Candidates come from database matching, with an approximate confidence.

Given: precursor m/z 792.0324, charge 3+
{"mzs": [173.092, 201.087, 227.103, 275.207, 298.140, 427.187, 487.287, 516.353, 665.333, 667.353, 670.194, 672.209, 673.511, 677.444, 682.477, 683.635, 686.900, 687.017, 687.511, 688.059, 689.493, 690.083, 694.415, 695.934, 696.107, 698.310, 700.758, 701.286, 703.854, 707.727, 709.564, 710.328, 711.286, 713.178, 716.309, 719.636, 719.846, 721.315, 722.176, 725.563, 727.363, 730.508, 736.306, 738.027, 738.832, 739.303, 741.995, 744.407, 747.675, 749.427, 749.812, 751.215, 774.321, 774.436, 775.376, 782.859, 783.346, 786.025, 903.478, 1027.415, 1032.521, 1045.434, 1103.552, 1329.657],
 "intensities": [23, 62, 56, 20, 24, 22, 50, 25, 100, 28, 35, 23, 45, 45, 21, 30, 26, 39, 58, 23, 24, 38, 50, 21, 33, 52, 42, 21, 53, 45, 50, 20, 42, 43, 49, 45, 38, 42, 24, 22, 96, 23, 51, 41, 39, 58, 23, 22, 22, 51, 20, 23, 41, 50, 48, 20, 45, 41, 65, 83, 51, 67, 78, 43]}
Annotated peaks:
665.333	y12(2+)
1027.415	b9-H2O
1103.552	y10
1045.434	b9
903.478	y8
201.087	b2
736.306	b13(2+)
1032.521	y9
774.436	y7
1329.657	y12
786.025	p-H2O(3+)
516.353	y5
298.140	internal PEA
173.092	a2
275.207	y2
Leading candidate: EAAEEKEEEPEAEEEEVAAKK, high, 90%
Formula: C98H156N24O44; Calculated monoisotopic mass: 2373.0707 Da; Mass error: +2.0 ppm; Intensity explained: 30%; Bond coverage: 8 of 20; Species: Homo sapiens; Observed mass: 2373.075 Da

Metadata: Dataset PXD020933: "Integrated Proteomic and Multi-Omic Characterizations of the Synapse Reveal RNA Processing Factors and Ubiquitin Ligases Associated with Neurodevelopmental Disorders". The study covers Homo sapiens and Mus musculus. Conditions of this sample: strain: hiPSC-derived induced neurons; material: induced neurons; time: 3 weeks; extract: postsynaptic density fraction. Enzymatic digestion was performed using trypsin. Spectra were recorded on Q Exactive using HCD fragmentation.